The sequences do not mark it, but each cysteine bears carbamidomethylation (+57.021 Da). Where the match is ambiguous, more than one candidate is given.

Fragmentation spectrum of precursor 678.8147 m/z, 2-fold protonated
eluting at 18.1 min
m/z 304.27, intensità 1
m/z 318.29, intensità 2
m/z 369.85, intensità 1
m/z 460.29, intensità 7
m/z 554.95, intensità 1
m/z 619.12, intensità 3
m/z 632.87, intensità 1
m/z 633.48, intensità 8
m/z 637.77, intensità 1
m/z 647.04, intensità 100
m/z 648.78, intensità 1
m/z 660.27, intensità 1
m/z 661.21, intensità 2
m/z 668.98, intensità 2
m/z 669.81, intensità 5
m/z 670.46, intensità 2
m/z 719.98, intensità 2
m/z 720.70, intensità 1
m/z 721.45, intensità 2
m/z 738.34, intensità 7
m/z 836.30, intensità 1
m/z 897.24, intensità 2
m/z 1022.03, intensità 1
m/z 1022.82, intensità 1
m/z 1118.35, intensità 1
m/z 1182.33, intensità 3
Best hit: M(+15.99)GISVDYDRER
ID confidence: high
Close rivals: none close
Molecular formula: C55H89N17O21S
Precursor error: +0.7 ppm
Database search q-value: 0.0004
From protein: Valine--tRNA ligase (valS, A0A2T5IR62)
Observed mass: 1355.615 Da
Residues the ladder does not order: M1-D6, Y7-D8, R9-E10
Ions assigned: 460.29 -> y3; 619.12 -> b6; 669.81 -> precursor-H2O(2+); 738.34 -> y5; 1182.33 -> b10

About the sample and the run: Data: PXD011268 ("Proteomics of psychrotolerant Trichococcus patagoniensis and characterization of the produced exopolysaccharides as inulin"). Taxon: Trichococcus patagoniensis. Digestion protease: trypsin. These are CID spectra acquired on LTQ Orbitrap. Fragment m/z values are accurate only to about 0.5.